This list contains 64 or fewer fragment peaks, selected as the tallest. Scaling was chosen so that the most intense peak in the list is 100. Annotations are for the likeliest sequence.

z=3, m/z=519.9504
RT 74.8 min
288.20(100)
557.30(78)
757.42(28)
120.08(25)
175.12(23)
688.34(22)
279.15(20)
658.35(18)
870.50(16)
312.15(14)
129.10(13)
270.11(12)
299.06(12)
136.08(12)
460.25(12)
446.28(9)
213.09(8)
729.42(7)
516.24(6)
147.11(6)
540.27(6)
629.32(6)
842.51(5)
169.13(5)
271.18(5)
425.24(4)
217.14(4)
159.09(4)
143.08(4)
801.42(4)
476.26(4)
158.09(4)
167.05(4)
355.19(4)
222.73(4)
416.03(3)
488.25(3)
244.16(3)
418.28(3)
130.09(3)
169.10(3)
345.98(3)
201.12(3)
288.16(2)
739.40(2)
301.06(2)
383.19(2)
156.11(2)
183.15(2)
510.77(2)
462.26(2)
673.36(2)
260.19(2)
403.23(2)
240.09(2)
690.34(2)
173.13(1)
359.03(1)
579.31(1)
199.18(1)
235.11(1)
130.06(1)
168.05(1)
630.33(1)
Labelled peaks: 175.12 = y1 +R, 288.20 = y2 +I, 403.23 = y3 +D, 460.25 = y4 +G, 557.30 = y5 +P, 279.15 = y5++, 688.34 = y6 +M, 801.42 = y7 +I, 446.28 = b4, 658.35 = b6 +PD, 757.42 = b7 +V, 870.50 = b8 +I, 158.09 = y1-NH3, 271.18 = y2-NH3, 540.27 = y5-NH3, 418.28 = a4, 729.42 = a7, 842.51 = a8, 213.09 = internal PD, 270.11 = internal PGD, 312.15 = internal PDV, 383.19 = internal PGDI, 425.24 = internal PDVI, 120.08 = imm F
Proposed peptide: KLGFPDVIMPGDIR
Confidence: very high, 99%
Modifications: none; Monoisotopic mass: 1556.8385 Da; Precursor mass error: -5.8 ppm; Explained intensity: 75%; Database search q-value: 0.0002; Protein match: Dedicator of cytokinesis protein 3 (Dock3, Q8CIQ7); Position in protein: 408-421; Neutral mass: 1556.829 Da

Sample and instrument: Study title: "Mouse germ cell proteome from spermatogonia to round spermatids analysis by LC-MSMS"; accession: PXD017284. Organism(s): Mus musculus. The sample: material: male germ cells; fraction: fraction 4. Protease for the digest: trypsin. Acquired on Q Exactive HF with HCD.